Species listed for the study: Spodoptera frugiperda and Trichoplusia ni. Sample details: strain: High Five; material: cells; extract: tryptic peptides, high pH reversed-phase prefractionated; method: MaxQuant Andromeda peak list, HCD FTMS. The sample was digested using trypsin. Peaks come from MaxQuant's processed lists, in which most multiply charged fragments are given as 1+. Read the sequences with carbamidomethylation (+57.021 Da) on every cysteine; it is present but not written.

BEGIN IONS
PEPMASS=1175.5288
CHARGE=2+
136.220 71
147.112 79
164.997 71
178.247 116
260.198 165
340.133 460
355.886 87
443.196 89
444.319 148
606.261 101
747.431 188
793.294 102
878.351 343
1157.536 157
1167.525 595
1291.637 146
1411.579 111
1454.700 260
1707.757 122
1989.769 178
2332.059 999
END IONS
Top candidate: EPMANTHDYGKDEDSSEALLK, good, 90%
Mass error: -0.0 ppm | Cleavages seen: 6 of 20 | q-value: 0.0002 | Protein: Spectrin alpha chain isoform X1 (LOC113494614, A0A7E5VKL6)
Ion assignments: b3-H2O 340.13, b8-H2O 878.35, y13 1454.70, y7 747.43, y2 260.20, y4 444.32, y12 1291.64, y1 147.11